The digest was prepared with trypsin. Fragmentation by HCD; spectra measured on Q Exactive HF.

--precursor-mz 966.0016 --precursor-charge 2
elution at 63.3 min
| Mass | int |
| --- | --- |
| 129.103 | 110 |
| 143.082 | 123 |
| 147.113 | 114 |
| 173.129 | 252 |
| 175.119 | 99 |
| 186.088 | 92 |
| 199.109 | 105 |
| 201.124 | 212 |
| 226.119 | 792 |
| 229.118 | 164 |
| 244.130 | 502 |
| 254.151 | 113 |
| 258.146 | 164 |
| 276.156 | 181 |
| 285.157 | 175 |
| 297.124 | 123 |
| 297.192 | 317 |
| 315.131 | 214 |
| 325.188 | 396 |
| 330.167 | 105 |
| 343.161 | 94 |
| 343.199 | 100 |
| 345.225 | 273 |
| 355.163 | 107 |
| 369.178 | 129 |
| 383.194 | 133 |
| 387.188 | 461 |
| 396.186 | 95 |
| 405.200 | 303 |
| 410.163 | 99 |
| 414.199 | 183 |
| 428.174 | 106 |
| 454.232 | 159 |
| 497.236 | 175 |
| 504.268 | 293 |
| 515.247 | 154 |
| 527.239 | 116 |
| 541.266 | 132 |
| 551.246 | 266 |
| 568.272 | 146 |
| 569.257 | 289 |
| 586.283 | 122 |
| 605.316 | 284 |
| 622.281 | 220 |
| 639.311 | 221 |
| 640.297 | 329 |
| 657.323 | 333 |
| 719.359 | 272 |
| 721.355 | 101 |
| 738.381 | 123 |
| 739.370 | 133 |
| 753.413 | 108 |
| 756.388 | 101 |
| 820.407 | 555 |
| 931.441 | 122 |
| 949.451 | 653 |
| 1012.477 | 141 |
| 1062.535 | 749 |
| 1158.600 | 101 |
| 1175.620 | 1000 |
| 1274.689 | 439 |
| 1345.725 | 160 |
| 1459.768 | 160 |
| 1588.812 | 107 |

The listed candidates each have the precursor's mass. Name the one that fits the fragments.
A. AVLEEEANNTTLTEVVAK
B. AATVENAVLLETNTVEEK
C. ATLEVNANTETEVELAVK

Candidate B.

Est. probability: 99%
Fragment ions: y1 at 147.11, y2 at 276.16, y3 at 405.20, y4 at 504.27, y5 at 605.32, y6 at 719.36, y7 at 820.41, y8 at 949.45, y9 at 1062.54, y10 at 1175.62, y11 at 1274.69, y12 at 1345.73, y13 at 1459.77, y14 at 1588.81, b2 at 143.08, b3 at 244.13, b4 at 343.20, b6 at 586.28, b7 at 657.32, b8 at 756.39, y1-H2O at 129.10, y2-H2O at 258.15, y3-H2O at 387.19, y8-H2O at 931.44, y10-NH3 at 1158.60, b3-H2O at 226.12, b4-H2O at 325.19, b5-H2O at 454.23, b6-H2O at 568.27, b6-NH3 at 569.26, b7-H2O at 639.31, b7-NH3 at 640.30, b8-H2O at 738.38, b8-NH3 at 739.37, int TV-CO at 173.13, int NA at 186.09, int TV at 201.12, int VE at 229.12, int NAV at 285.16, int ENA at 315.13, int TVE at 330.17, int VEN at 343.16, int VENA at 414.20